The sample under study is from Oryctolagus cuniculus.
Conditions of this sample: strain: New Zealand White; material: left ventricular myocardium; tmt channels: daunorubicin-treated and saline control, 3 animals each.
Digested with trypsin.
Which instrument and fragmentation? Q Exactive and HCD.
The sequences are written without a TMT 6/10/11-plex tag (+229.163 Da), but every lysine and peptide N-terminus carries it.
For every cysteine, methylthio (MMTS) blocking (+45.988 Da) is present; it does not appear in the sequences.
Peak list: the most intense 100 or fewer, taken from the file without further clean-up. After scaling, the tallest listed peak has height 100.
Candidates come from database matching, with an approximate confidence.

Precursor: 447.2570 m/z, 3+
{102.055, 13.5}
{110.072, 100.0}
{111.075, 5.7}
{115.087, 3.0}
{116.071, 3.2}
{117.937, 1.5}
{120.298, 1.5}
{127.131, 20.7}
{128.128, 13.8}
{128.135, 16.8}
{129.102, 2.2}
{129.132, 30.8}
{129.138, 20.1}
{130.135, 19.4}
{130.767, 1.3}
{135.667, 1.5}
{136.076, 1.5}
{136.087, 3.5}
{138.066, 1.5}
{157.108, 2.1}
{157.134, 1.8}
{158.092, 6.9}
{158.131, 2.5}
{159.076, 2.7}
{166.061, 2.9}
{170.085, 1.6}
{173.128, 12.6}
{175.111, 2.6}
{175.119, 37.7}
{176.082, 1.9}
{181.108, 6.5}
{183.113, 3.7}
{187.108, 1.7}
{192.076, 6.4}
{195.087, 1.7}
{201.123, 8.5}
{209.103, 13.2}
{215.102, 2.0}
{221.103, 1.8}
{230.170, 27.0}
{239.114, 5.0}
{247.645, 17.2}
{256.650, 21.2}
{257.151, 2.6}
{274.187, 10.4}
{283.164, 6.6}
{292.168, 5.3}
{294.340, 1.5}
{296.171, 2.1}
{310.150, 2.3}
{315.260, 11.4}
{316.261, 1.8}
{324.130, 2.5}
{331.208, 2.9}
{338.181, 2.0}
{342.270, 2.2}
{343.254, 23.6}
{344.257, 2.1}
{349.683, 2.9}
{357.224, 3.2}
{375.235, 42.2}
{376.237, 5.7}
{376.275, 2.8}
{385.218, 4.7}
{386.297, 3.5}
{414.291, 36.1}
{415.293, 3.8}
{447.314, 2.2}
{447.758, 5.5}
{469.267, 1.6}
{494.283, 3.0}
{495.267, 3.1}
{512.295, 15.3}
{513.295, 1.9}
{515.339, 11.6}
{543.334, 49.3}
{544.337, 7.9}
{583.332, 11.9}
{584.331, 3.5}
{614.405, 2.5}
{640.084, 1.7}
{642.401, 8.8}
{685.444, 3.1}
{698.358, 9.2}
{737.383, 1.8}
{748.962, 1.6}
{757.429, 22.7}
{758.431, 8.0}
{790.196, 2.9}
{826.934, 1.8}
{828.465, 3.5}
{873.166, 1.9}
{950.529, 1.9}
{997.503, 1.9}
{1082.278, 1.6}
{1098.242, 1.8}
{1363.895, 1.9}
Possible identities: {"IAEVDAHTVR": 0.99}
Calculated monoisotopic mass: 1338.7459 Da
Error: +2.5 ppm
Bond coverage: 9 of 9
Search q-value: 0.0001
Protein match: Cytochrome b-c1 complex subunit 1, mitochondrial (UQCRC1, A0A5F9DIE5)
Residues: 433-442
Organism: Oryctolagus cuniculus
Explained peaks:
102.055,E immonium
110.072,H immonium
111.075,H immonium isotope
127.131,tag reporter
128.128,tag reporter
128.135,tag reporter
129.132,tag reporter
129.138,tag reporter
130.135,tag reporter
157.108,y1-H2O
158.092,y1-NH3
173.128,int TV-CO
175.119,y1
181.108,int AH-CO
183.113,int TV-H2O
187.108,int VD-CO
201.123,int TV
209.103,int AH
215.102,int VD
221.103,int HT-H2O
230.170,tag ion
239.114,int HT
247.645,y4-H2O^2+
256.650,y4^2+
257.151,y4^2+ isotope
274.187,y2
283.164,y5-H2O^2+
292.168,y5^2+
310.150,int AHT
315.260,a1
316.261,a1 isotope
324.130,int DAH
338.181,int HTV
343.254,b1
344.257,b1 isotope
349.683,y6^2+
357.224,y3-H2O
375.235,y3
376.237,y3 isotope
386.297,a2
414.291,b2
415.293,b2 isotope
494.283,y4-H2O
495.267,y4-NH3
512.295,y4
513.295,y4 isotope
515.339,a3
543.334,b3
544.337,b3 isotope
583.332,y5
584.331,y5 isotope
614.405,a4
642.401,b4
698.358,y6
757.429,b5
758.431,b5 isotope
828.465,b6
997.503,y9